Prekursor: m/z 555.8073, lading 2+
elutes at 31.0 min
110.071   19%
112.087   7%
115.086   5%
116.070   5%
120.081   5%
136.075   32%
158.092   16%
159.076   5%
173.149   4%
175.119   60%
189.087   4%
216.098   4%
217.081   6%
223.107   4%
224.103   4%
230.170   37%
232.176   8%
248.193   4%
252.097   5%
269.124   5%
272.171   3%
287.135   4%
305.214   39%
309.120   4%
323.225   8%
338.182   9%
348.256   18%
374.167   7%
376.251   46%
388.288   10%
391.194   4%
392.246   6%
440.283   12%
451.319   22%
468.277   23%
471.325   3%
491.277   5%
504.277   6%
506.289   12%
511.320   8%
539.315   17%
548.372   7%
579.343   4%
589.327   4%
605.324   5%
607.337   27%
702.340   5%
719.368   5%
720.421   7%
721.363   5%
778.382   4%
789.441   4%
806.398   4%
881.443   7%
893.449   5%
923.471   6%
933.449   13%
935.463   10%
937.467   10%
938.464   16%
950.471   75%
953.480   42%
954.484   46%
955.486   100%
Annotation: y1 +R = 175.119, y3 +SE = 391.194, y4 +L = 504.277, y5 +T = 605.324, y6 +N = 719.368, b1 +(tmtpro)-S = 392.246, b2 +N = 506.289, b3 +T = 607.337, b4 +L = 720.421, y1-NH3 = 158.092, y2-NH3 = 287.135, y3-NH3 = 374.167, y6-NH3 = 702.340, b3-H2O = 589.327, b5-H2O = 789.441, a3 = 579.343, imm R-NH3 = 112.087, whole tag = 305.214
Proposed peptides:
* (tmtpro)-SNTLSER	90%
* (tmtpro)-SNTISER	5%
PTMs: a TMTpro tag on the N-terminus; Formula: C39[13C]7H80N12[15N]2O17; Monoisotopic mass: 1109.6001 Da; Explained intensity: 24%; Backbone bonds with an ion: 5 of 6; Observed mass: 1109.600 Da

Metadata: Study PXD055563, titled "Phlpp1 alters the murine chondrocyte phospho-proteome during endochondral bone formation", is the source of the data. Sample from Mus musculus. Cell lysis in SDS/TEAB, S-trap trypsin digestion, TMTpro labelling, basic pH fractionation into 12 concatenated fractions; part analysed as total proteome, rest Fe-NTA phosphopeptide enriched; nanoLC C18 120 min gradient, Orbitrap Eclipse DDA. Proteins were digested with trypsin.